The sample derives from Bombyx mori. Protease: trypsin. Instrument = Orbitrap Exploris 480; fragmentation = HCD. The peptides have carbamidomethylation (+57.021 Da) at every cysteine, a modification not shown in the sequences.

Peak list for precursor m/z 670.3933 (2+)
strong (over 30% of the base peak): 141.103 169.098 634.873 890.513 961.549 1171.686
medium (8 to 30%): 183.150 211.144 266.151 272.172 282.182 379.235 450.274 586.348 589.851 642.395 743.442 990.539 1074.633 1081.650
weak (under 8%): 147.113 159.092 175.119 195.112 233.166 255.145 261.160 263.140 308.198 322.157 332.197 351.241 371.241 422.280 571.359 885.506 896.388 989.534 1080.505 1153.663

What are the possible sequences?
APPLAFTASLVPR
Confidence: very strong, 99%
Close rivals: none close

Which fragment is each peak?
{"y(11)": 1171.686, "a(2)": 141.103, "y(12)++": 634.873, "y(9)": 961.549, "b(2)": 169.098, "y(8)": 890.513, "y(7)": 743.442, "b(4)": 379.235, "y(10)": 1074.633, "b(3)": 266.151, "int. PL-CO": 183.150, "int. PL": 211.144, "y(2)": 272.172, "y(6)": 642.395, "b(5)": 450.274, "int. PLA": 282.182, "y(11)++": 586.348, "y(1)": 175.119, "y(5)": 571.359, "int. PPL": 308.198, "a(4)": 351.241, "y(2)-NH3": 255.145, "int. PP": 195.112, "a(5)": 422.280, "y(3)": 371.241, "int. LAF": 332.197}

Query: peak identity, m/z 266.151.
The peak at m/z 266.151 comes from b(3), that is, the first 3 residues (APP), charge 1+.

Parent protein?
Chitinase-related protein 1 (BmChiR1, Q9BLI6), residues 163 to 175.

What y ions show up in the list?
y1, y2, y3, y5, y6, y7, y8, y9, y10, y11 and y12.

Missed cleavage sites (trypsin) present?
None.